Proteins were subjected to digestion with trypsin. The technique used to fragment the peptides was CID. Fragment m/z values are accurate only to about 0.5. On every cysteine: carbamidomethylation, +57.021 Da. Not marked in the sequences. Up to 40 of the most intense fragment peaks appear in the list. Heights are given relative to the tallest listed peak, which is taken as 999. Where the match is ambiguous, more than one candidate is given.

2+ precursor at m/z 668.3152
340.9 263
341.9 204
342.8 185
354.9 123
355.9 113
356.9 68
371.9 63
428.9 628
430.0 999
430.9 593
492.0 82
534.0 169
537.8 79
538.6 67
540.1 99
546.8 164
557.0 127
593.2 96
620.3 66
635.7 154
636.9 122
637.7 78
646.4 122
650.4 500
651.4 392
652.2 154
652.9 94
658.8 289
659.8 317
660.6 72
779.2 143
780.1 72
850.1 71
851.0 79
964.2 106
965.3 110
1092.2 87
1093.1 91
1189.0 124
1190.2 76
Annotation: 492.0 [y4]; 593.2 [y5]; 650.4 [y6]; 779.2 [y7]; 850.1 [y8]; 964.2 [y9]; 1092.2 [y10]; 546.8 [y10 2+]; 371.9 [b3]; 557.0 [b5]; 537.8 [y10-H2O 2+]; 354.9 [b3-NH3]; 540.1 [b5-NH3]; 780.1 [y7 isotope]
Matches:
1. NEQNAEGTM(ox)VVK (0.99)
Formula: C53H90N16O22S; Measured neutral mass: 1334.616 Da; Residues whose order the peaks leave open: N1-E2, M9-K12